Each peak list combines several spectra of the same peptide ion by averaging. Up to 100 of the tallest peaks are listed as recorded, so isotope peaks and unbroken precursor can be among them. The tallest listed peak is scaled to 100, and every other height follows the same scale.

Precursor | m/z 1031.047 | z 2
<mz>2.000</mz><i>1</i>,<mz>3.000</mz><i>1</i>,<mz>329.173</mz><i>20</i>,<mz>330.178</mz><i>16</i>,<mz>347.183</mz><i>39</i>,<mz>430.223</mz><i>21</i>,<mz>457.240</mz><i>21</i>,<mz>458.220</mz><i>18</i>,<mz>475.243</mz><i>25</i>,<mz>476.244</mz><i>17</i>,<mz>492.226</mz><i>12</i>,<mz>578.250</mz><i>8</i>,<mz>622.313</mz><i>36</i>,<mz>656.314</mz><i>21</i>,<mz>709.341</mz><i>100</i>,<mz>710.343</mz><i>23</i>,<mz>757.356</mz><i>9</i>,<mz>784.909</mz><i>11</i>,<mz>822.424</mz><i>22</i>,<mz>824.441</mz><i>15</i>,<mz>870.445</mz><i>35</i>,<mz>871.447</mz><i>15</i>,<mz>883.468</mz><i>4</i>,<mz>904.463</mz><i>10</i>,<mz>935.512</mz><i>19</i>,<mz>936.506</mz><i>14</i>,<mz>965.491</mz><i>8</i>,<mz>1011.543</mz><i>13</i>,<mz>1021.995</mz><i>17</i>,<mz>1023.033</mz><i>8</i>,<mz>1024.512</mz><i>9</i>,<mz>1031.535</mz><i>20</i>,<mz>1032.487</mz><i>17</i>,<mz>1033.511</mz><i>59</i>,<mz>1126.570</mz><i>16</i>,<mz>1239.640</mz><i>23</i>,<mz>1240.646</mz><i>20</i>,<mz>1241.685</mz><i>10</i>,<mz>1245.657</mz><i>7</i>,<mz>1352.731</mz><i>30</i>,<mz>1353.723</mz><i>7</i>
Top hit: QLTSPETLQQLISFQQSL - 98%
Mods: none | Formula: C91H149N23O31 | Calculated mass: 2060.0790 Da | Matched intensity: 69% | Stretches of unproven order: Q1-S4, P5-E6, Q16-L18
What each peak is: 709.341 = y6, 347.183 = y3, 622.313 = y5, 870.445 = b8, 1352.731 = b12, 475.243 = y4, 710.343 = y6 iso1, 1239.640 = b11, 822.424 = y7, 457.240 = y4-H2O, 656.314 = b6, 430.223 = b4, 1240.646 = b11 iso1, 329.173 = y3-H2O, 935.512 = y8, 458.220 = y4-NH3, 476.244 = int ISFQ, 1126.570 = b10, 871.447 = b8 iso1, 936.506 = y8 iso1, 757.356 = b7, 1353.723 = b12 iso1

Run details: Origin (species): Zea mays. Method used for fragmentation: CID.